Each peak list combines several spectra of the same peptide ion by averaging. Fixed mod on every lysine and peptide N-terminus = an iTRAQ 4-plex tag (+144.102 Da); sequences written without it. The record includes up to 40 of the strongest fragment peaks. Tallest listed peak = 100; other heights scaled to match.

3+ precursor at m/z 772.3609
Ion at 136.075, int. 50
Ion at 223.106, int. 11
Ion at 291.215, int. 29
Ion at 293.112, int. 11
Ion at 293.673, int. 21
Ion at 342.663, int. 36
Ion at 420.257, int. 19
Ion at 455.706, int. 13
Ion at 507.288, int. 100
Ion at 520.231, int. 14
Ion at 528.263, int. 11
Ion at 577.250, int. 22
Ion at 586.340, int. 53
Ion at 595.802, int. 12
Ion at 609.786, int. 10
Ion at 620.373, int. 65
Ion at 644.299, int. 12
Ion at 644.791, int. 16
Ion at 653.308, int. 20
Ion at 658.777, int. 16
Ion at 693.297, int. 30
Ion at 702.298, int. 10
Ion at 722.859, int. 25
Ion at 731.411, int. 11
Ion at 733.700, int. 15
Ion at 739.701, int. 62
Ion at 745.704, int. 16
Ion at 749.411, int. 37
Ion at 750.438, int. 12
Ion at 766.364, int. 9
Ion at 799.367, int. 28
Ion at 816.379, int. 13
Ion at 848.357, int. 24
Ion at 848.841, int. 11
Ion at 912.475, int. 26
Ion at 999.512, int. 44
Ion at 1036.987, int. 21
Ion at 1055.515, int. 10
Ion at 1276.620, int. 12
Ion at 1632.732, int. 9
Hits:
#1 TTRT(+79.97)PEEGGYSYEISEK - medium, 80%
#2 T(+79.97)TRTPEEGGYSYEISEK - very low, 10%
#3 TT(+79.97)RTPEEGGYSYEISEK - very low, 5%
Localization is not certain.
What each peak is (top candidate): 136.075 is immonium Y, 291.215 is y1+, 293.112 is internal-YE, 293.673 is b4-H3PO4++, 342.663 is b4++, 420.257 is y2+, 455.706 is b6++, 507.288 is y3+, 520.231 is b7++, 528.263 is b9-H3PO4++, 577.250 is b9++, 586.340 is b4-H3PO4+, 609.786 is b10-H3PO4++, 620.373 is y4+, 653.308 is b11-H3PO4++, 658.777 is b10++, 693.297 is b11-H2O++, 702.298 is b11++, 731.411 is y5-H2O+, 739.701 is precursor-H3PO4+++, 749.411 is y5+, 766.364 is precursor-H2O+++, 799.367 is b13-H3PO4++, 816.379 is y13++, 848.357 is b13++, 912.475 is y6+, 999.512 is y7+, 1055.515 is b9-H3PO4+, 1276.620 is y10+

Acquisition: The sample derives from Mus musculus. Fragmented using HCD.